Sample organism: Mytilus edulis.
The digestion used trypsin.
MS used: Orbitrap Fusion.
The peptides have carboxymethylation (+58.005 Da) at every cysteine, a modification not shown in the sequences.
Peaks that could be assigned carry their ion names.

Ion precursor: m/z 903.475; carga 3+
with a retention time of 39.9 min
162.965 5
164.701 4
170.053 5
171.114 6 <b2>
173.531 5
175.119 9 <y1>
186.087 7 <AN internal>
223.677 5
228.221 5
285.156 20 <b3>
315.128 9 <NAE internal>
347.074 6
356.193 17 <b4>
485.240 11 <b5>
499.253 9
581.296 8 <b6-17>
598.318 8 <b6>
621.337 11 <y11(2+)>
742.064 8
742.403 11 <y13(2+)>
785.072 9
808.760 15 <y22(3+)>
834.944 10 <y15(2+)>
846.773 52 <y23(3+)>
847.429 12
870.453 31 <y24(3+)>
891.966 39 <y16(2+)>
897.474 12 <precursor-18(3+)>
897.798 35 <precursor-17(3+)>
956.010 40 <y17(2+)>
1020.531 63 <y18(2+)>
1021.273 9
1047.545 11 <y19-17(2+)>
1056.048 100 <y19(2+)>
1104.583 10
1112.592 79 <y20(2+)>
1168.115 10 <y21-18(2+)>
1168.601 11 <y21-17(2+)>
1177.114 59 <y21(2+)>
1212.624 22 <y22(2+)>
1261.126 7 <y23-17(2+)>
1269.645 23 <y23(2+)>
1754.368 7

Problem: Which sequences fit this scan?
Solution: VANAELAEKNANLERENAGLQNALR (high)